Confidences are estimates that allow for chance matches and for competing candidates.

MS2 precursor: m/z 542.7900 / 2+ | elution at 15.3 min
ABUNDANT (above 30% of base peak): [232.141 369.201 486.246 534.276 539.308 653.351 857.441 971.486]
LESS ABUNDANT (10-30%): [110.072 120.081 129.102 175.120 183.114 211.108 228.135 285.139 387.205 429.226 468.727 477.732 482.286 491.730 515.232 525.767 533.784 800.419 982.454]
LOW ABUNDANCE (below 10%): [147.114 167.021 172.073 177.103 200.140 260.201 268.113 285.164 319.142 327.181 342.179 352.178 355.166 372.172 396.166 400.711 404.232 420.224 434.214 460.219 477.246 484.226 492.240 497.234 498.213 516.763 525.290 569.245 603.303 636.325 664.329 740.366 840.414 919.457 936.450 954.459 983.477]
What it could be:
  LNGFNGLHGR [very strong]
Mods: none
Monoisotopic mass: 1083.5574 Da
Bonds covered: 9 of 9
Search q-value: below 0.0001
From protein: Pyruvate ferredoxin oxidoreductase, beta subunit (porB, Q72BR4)
Location: 60-69
Protein's organism: Nitratidesulfovibrio vulgaris
Measured neutral mass: 1083.565 Da
Order not shown by the fragments: none
Peak labels: y1 = 175.120; y2 = 232.141; y3 = 369.201; y4 = 482.286; y5 = 539.308; y6 = 653.351; y6++ = 327.181; y7 = 800.419; y7++ = 400.711; y8 = 857.441; y8++ = 429.226; y9 = 971.486; y9++ = 486.246; b2 = 228.135; y3-NH3 = 352.178; y6-NH3 = 636.325; y8-NH3 = 840.414; y9-NH3 = 954.459; y9-NH3++ = 477.732; b2-NH3 = 211.108; a2 = 200.140; parent-H2O++ = 533.784; parent-NH3++ = 534.276; int. NG = 172.073; int. NGF = 319.142; immonium H = 110.072; immonium F = 120.081

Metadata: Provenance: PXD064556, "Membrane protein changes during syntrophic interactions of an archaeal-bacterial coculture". The study covers Nitratidesulfovibrio vulgaris str. Hildenborough and Methanococcus maripaludis S2. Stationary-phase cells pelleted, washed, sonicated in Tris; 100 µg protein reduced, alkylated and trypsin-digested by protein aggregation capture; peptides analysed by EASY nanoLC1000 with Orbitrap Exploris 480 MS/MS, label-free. Peptides were generated by digestion with trypsin. The mass spectrometer used was Orbitrap Exploris 480, with HCD as the fragmentation method.